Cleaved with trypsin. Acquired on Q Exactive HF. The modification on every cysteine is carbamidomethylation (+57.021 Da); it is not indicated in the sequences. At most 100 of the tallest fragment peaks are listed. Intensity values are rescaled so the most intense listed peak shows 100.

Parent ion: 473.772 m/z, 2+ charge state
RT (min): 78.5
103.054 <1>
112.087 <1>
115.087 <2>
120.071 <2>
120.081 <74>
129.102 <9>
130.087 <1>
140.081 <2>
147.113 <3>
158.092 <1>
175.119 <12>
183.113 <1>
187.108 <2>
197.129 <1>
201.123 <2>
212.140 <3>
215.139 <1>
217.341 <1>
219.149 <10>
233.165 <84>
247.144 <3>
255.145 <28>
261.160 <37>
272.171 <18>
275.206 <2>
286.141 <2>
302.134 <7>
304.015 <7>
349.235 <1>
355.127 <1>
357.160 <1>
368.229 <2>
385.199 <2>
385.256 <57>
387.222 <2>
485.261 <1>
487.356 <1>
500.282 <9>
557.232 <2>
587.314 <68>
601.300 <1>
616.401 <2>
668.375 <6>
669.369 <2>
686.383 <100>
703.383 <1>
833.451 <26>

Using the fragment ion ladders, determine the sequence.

Precursor record: m/z 473.772 | charge 2+ | neutral mass 945.529 Da.

In the y series, reading runs from the C-terminus and begins at water plus a proton (19.018):
y1 175.119: +156.101 = R
y2 272.171: +97.052 = P
y3 385.256: +113.085 = L/I
y4 500.282: +115.026 = D
y5 587.314: +87.032 = S
y6 686.383: +99.069 = V
y7 833.451: +147.068 = F
What remains between the final y ion and the whole peptide (MH+)? 113.09 = L/I

The peptide assignment is LFVSDIPR, for which the calculated mass is 945.528 Da. Caveat: nothing in these steps tells L from I.

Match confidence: firm
Labelled peaks: 686.383: y6 | 233.165: a2 | 120.081: imm F | 587.314: y5 | 385.256: y3 | 261.160: b2 | 255.145: y2-NH3 | 833.451: y7 | 272.171: y2 | 175.119: y1 | 219.149: int(FV-CO) | 500.282: y4 | 302.134: int(VSD) | 668.375: y6-H2O | 247.144: int(FV) | 187.108: int(VS) | 368.229: y3-NH3 | 158.092: y1-NH3 | 112.087: imm R-NH3